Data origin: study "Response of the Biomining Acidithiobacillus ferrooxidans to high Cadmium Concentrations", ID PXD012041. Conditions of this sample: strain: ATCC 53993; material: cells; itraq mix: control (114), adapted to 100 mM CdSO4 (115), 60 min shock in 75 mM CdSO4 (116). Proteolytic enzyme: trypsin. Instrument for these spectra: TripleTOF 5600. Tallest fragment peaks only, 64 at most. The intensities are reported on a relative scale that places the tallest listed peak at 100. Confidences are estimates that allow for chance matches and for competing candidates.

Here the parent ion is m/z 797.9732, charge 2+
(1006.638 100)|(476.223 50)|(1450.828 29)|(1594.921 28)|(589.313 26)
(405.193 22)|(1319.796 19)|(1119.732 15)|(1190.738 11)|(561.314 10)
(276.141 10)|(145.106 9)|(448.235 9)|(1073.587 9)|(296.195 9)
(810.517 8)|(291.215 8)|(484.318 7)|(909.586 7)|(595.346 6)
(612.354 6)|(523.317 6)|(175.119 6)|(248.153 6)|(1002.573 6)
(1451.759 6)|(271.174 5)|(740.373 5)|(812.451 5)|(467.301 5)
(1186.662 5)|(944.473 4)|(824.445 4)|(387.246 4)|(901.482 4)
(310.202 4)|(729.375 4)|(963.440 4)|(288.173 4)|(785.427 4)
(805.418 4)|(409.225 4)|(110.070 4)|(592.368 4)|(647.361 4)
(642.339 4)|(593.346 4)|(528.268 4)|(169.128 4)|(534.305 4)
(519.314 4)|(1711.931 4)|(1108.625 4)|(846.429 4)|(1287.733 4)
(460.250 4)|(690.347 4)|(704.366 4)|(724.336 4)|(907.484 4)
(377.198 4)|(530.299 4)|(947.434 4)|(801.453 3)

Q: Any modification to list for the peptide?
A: Yep: an iTRAQ 4-plex tag on the N-terminus.

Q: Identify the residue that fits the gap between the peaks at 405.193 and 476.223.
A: The separation is 71.030, consistent with alanine (A) at residue mass 71.037.

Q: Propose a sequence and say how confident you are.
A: {"(itraq4)-MEALPVVVQPVLR": "99%"}

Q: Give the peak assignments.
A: 175.12 [y1+], 248.15 [a1+], 271.17 [y2-NH3+], 296.20 [internal PVV], 377.20 [a2+], 405.19 [b2+], 448.24 [a3+], 467.30 [y4-NH3+], 476.22 [b3+], 484.32 [y4+], 561.31 [a4+], 589.31 [b4+], 595.35 [y5-NH3+], 785.43 [b6+], 810.52 [y7+], 909.59 [y8+], 1006.64 [y9+], 1119.73 [y10+], 1319.80 [y12+]

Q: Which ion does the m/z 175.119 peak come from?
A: m/z 175.119 is identified as y1+, representing the last residue (R), charge 1+.

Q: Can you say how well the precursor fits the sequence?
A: That is an error of -5.0 ppm, since the calculated m/z is 797.9772.